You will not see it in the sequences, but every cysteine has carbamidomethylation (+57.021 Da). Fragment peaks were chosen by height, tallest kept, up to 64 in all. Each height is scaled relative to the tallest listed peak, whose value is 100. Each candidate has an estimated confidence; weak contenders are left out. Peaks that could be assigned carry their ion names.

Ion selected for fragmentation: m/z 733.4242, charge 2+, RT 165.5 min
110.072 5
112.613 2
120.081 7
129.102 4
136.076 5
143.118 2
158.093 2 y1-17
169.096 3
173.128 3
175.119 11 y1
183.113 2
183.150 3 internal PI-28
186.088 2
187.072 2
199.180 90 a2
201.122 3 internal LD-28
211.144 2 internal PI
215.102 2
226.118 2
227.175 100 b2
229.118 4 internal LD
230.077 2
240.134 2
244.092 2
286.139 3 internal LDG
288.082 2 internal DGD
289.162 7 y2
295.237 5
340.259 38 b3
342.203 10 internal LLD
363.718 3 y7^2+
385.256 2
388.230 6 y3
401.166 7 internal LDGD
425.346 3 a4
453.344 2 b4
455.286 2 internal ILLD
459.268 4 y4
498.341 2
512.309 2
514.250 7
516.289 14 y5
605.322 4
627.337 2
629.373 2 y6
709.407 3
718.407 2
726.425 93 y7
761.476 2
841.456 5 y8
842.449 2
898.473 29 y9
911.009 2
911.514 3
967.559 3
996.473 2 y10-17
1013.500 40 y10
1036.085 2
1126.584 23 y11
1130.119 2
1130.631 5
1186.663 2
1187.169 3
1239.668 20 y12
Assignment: IILLDGDPIGAVNR (99%)
Precursor mass error: +2.6 ppm | Share of listed intensity explained: 84% | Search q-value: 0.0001 | Observed mass: 1464.834 Da

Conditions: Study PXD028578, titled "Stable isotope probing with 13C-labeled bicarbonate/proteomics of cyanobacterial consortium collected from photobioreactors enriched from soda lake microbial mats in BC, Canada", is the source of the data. Stable isotope probing with 13C-bicarbonate combined with metaproteomics was used to follow carbon transfer from the cyanobacterium Candidatus Phormidium alkaliphilum to heterotrophic members of an alkaliphilic soda-lake consortium. Cultures from a stirred photobioreactor received 2% 13C bicarbonate under a 16:8 h light:dark cycle. Samples were taken initially and at the end of each day and night over two days. Digestion: trypsin. Instrument = Q Exactive; fragmentation = HCD.